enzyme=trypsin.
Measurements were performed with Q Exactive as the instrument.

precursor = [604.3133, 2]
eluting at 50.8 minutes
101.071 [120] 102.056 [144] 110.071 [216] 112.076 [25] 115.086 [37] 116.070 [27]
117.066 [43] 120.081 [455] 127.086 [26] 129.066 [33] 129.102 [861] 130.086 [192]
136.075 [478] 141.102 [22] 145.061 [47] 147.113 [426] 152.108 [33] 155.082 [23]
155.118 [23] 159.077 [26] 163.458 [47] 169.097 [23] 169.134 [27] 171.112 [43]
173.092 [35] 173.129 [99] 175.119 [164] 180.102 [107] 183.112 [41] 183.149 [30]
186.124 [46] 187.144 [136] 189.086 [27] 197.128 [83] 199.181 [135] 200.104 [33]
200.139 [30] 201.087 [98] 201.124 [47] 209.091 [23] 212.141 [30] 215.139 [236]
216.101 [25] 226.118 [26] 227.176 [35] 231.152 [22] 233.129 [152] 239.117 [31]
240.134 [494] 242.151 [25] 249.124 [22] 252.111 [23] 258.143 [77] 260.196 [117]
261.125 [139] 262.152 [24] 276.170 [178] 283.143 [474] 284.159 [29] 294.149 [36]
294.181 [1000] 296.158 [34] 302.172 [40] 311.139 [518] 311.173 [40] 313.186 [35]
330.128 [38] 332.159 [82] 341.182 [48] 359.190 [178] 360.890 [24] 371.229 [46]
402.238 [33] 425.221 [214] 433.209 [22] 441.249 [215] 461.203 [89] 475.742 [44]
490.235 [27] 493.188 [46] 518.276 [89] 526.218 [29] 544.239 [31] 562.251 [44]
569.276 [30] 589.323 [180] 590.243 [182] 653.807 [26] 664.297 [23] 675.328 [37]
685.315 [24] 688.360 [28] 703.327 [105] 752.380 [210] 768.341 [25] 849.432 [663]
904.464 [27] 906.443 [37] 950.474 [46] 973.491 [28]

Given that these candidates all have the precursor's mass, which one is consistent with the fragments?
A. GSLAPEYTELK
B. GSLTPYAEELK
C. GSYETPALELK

B, namely GSLTPYAEELK. Compare the matched b and y ions: 6 for A, 12 for B and 3 for C.

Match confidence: almost certain, 99%
Annotated peaks:
y1-H2O 129.10
y7 849.43
b3-H2O 240.13
immonium Y 136.08
y1 147.11
y7^2 425.22
y6 752.38
y1-NH3 130.09
internal-PYAEE 590.24
y5 589.32
b4 359.19
immonium E 102.06
y2 260.20
internal-PYAEEL 703.33
internal-PYAE 461.20
y4 518.28
internal-PYA 332.16
b3 258.14
b4-H2O 341.18
b2 145.06
y3-H2O 371.23
internal-YAEE 493.19
y8 950.47
y8^2 475.74
a2 117.07
internal-SLT 302.17
internal-AEE 330.13
internal-SLT-H2O 284.16
internal-TPYA 433.21